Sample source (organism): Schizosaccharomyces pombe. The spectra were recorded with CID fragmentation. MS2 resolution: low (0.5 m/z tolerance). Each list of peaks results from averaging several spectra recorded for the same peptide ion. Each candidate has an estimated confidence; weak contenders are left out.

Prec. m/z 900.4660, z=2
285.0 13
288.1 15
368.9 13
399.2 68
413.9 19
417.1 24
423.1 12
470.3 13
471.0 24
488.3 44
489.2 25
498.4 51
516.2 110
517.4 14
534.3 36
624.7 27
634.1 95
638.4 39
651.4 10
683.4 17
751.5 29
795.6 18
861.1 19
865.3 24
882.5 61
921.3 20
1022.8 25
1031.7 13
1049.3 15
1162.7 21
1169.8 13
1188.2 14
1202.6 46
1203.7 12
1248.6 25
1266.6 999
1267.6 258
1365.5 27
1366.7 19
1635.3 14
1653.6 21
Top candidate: EGFTVPM[Oxidation]TGIISQYLK
Confidence in the match: near certain
Theoretical neutral mass: 1798.9175 Da | Explained intensity: 69% | Bonds covered: 4 of 15 | Protein: Uncharacterized protein C18G6.13 (SPAC18G6.13, Q10112) | Organism: Schizosaccharomyces pombe | Residues the ladder does not order: E1-V5, P6-M7, T8-I10, S12-K16
Explained peaks: y11 = 1266.6 | y11 13C = 1267.6 | b5-H2O = 516.2 | y11^2 = 634.1 | y5 = 638.4 | y6 = 751.5 | y11-H2O = 1248.6 | y9 = 1022.8 | b4-H2O = 417.1 | b11 = 1162.7